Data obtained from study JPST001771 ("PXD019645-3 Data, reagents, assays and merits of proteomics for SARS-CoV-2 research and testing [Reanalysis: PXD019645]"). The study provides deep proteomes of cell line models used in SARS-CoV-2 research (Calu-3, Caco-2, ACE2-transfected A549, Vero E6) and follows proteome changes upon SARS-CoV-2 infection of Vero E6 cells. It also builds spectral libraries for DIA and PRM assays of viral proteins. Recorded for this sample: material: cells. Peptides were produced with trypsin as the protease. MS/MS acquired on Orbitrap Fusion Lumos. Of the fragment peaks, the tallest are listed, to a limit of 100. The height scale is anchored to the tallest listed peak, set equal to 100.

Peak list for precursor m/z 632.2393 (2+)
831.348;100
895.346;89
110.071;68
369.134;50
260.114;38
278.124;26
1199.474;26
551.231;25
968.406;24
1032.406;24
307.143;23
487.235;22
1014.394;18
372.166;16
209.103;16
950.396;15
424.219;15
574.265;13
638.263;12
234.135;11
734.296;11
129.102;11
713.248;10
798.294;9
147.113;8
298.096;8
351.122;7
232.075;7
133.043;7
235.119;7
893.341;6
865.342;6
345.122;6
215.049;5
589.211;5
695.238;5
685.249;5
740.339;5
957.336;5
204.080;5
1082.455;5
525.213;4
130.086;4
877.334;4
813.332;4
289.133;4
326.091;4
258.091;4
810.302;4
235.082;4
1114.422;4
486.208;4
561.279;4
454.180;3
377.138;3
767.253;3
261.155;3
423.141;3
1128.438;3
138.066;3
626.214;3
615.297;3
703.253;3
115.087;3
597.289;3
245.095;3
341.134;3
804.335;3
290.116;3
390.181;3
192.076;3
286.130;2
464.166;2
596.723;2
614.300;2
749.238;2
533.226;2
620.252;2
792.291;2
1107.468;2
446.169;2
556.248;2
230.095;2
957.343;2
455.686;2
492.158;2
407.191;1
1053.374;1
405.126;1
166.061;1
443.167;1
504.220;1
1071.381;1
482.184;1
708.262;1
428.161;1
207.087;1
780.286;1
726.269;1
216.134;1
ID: AC[+57.0215]HPC[+57.0215]SPM[+15.9949]C[+57.0215]K [0.99]
Modifications: carbamidomethylation on C2, carbamidomethylation on C5, oxidation on M8 and carbamidomethylation on C9
Chemical formula: C48H78N16O16S4
Bond coverage: 9 of 9
Measured neutral mass: 1262.464 Da
Order not shown by the fragments: none
Peak annotations:
110.07,imm H
129.10,y1-H2O
130.09,y1-NH3
133.04,imm C(cam)
147.11,y1
204.08,a2
230.10,int(PC[+57.0215]-CO)
232.08,b2
235.12,int(HP)
245.10,int(PM[+15.9949])
258.09,int(PC[+57.0215])
289.13,y2-H2O
290.12,y2-NH3
298.10,int(C[+57.0215]H)
307.14,y2
345.12,int(PC[+57.0215]S)
351.12,b3-H2O
369.13,b3
390.18,y3-CH4SO
405.13,int(PM[+15.9949]C[+57.0215])
454.18,y3
482.18,int(HPC[+57.0215]S)
487.24,y4-CH4SO
492.16,int(C[+57.0215]SPM[+15.9949])
551.23,y4
574.27,y5-CH4SO
589.21,int(PC[+57.0215]SPM[+15.9949])
596.72,y9^2
620.25,y5-H2O
626.21,b5
638.26,y5
685.25,a6
695.24,b6-H2O
713.25,b6
734.30,y6-CH4SO
749.24,int(PC[+57.0215]SPM[+15.9949]C[+57.0215])
780.29,y6-H2O
792.29,b7-H2O
798.29,y6
810.30,b7
831.35,y7-CH4SO
877.33,y7-H2O
893.34,b8-CH4SO
895.35,y7
957.34,b8
968.41,y8-CH4SO
1014.39,y8-H2O
1032.41,y8
1053.37,b9-CH4SO
1128.44,y9-CH4SO